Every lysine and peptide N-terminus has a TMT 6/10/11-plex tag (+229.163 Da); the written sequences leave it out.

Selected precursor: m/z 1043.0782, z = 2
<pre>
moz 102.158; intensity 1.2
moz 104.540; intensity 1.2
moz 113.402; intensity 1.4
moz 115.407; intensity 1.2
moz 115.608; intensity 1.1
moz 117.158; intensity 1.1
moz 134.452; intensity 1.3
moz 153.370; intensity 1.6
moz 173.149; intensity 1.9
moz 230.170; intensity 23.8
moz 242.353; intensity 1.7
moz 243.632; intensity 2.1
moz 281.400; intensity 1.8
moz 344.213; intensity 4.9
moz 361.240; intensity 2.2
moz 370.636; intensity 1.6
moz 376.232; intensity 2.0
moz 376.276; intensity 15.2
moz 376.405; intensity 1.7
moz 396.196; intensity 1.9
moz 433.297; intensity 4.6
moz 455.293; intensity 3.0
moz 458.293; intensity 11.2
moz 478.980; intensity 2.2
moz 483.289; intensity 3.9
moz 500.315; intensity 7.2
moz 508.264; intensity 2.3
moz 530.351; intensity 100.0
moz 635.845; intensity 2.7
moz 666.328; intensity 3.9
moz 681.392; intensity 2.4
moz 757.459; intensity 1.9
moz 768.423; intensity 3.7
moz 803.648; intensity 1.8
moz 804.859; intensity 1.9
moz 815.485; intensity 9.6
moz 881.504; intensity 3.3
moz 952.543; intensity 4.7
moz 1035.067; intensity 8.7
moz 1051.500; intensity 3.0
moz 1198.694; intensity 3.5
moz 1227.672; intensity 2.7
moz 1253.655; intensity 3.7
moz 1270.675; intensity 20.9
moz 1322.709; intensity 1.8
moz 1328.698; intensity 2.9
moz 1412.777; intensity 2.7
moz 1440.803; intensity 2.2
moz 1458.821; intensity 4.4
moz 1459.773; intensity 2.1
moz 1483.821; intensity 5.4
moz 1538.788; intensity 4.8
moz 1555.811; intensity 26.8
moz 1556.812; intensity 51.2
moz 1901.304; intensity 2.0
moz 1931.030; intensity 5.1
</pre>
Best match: NRPTSIAWDGLDPGK
Estimated confidence: confident, 99%
Runners-up: none close
Modifications: only the fixed ones | Elemental formula: C87[13C]8H151N23[15N]2O27 | Theoretical neutral mass: 2084.1420 Da | Precursor error: -0.1 ppm | Explained intensity: 61% | Bond coverage: 6 of 14 | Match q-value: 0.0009 | Precursor neutral mass: 2084.142 Da | Residues the ladder does not order: P3-D9, G10-D12
Ions assigned: 230.170: intact tag | 344.213: b1+ | 376.276: y1+ | 433.297: y2+ | 483.289: b2-NH3+ | 500.315: b2+ | 530.351: y3+ | 635.845: b9++ | 681.392: b4-NH3+ | 768.423: b5-NH3+ | 815.485: y6+ | 881.504: b6-NH3+ | 952.543: b7-NH3+ | 1253.655: b9-NH3+ | 1270.675: b9+ | 1538.788: b12-NH3+ | 1555.811: b12+

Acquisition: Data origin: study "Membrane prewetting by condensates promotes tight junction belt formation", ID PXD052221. Biological source: Canis lupus familiaris. The sample: strain: MDCK-II. Proteolysis: trypsin. The spectra were recorded on Orbitrap Fusion Lumos.